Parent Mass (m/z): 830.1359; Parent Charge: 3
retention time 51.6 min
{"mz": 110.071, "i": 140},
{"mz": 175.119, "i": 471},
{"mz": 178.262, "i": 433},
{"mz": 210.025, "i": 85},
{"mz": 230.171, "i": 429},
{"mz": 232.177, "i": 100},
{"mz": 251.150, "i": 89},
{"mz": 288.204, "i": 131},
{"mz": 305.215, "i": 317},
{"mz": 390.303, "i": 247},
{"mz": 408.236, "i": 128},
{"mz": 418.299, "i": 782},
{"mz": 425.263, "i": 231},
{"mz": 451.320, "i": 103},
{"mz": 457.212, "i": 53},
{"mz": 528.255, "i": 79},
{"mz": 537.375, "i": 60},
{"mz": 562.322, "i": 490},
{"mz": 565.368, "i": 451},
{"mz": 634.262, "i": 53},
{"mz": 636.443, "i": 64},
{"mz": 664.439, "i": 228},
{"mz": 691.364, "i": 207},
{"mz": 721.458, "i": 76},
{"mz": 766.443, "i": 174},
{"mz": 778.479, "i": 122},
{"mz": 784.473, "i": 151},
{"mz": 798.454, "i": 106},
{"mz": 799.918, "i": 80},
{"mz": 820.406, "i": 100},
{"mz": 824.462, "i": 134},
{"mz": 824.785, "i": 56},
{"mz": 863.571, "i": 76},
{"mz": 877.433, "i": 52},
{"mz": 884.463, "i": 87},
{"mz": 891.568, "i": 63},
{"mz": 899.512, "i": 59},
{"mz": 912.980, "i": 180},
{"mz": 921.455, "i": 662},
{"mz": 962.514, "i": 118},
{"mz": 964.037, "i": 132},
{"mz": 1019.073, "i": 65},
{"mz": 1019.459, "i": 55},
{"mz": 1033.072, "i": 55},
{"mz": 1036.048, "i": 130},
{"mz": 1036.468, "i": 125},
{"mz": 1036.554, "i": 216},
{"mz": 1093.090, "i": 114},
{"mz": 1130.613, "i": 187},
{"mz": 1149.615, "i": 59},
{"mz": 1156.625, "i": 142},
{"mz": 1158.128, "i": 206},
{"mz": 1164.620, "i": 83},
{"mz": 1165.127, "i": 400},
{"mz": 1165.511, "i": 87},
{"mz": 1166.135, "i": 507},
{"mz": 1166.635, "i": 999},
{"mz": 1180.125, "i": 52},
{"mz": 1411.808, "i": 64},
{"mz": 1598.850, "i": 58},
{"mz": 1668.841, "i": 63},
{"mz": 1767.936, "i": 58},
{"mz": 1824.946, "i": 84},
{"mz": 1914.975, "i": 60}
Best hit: (+304.21)-IFVGGIK(+304.21)EDTEEHHLR
Est. probability: 0.50
Close rivals: (+304.21)-LFVGGIK(+304.21)EDTEEHHLR [0.50]
Mass alone cannot separate the I and L versions.
Neutral mass: 2487.386 Da
Peak identities, taking the likeliest candidate:
418.30	b1
921.46	y7
562.32	y4
175.12	y1
565.37	b2
305.22	whole tag
390.30	a1
425.26	y3
664.44	b3
1036.55	y15^2 isotope
691.36	y5
912.98	y13^2
784.47	b9^2
110.07	immonium H
824.46	precursor-NH3^3
964.04	b12^2
288.20	y2
1036.05	y15^2
408.24	y3-NH3
778.48	b5
962.51	y14^2
820.41	y6
251.15	int(HL)
884.46	y12^2
1824.95	y13
721.46	b4
863.57	a6
636.44	a3
891.57	b6
537.38	a2
899.51	b11^2
1767.94	y12
1019.46	y8-NH3

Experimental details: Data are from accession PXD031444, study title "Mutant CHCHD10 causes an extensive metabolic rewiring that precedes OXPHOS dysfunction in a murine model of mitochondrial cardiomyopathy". Sample: Mus musculus. The sample: material: heart. Digestion protease: trypsin. Recorded with HCD fragmentation (instrument: Orbitrap Fusion Lumos).